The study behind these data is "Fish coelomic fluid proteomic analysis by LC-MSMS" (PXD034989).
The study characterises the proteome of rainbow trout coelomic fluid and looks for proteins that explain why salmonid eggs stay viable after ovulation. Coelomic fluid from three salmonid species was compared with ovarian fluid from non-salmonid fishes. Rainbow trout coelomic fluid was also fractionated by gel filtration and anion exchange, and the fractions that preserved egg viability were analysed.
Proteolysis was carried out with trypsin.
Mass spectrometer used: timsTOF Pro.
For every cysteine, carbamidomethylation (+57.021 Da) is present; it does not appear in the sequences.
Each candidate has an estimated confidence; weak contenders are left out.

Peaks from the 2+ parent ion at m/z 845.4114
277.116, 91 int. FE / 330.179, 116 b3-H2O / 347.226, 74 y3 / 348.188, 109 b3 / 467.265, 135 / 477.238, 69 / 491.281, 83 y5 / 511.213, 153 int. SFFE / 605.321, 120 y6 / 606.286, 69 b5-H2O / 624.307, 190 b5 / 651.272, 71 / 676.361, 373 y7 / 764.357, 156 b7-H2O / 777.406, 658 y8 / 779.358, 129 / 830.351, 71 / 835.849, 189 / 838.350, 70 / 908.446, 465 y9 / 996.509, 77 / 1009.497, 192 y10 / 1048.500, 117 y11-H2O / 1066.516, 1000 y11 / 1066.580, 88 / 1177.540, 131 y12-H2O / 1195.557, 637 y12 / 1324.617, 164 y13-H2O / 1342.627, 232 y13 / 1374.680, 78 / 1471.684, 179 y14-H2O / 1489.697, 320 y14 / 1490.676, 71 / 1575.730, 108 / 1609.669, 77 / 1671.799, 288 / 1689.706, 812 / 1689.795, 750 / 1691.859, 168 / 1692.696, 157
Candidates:
  ISFFEGTMTANSGSIK [very strong, 99%]
Elemental formula: C74H116N18O25S
Monoisotopic mass: 1688.8080 Da
Cleavages seen: 11 of 15
From protein: Complement C3-like (LOC109047018, A0A9Q9VMU6)
Residues: 394-409
Order taken from the database: I1-S2, S12-G13, S14-K16